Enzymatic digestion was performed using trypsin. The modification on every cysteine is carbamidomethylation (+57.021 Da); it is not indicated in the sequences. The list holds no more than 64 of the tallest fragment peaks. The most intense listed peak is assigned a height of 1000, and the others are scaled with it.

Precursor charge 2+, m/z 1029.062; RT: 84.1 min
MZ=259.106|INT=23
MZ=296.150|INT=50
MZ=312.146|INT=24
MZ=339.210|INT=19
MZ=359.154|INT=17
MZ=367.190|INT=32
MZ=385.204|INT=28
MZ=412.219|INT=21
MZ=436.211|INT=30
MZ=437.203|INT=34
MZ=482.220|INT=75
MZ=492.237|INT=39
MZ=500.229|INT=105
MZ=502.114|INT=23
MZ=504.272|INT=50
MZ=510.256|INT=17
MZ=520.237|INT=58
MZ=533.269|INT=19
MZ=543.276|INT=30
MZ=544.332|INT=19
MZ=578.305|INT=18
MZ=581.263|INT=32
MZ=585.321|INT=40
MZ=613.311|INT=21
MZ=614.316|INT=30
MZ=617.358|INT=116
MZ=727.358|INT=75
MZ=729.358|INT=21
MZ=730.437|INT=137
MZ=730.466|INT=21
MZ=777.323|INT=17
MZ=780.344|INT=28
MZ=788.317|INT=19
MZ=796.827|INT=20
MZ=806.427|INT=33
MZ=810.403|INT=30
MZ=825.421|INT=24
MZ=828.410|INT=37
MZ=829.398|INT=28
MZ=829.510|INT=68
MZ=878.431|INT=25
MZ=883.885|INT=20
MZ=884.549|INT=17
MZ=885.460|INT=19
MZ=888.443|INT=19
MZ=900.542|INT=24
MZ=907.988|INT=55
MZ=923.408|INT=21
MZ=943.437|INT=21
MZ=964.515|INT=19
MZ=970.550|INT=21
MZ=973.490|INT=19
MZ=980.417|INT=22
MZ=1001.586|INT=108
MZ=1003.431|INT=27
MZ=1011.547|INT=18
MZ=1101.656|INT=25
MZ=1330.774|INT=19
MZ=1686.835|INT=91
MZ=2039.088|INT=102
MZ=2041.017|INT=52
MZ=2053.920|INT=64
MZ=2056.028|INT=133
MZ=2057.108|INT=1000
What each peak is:
504.272 → y5
617.358 → y6 +L
730.437 → y7 +L
829.510 → y8 +V
900.542 → y9 +A
1001.586 → y10 +T
907.988 → y18 2+
964.515 → y19 2+ +L
385.204 → b4
500.229 → b5 +D
613.311 → b6 +L
727.358 → b7 +N
828.410 → b8 +T
367.190 → b4-H2O
482.220 → b5-H2O
810.403 → b8-H2O
585.321 → a6
Assignment: ELAADLNTEVTAVLLGSNVK - near certain
Elemental formula: C89H153N23O32 | Calculated mass: 2056.1052 Da | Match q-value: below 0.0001 | Measured neutral mass: 2056.109 Da | Order not fixed by the main ion series: E9-V10, G16-K20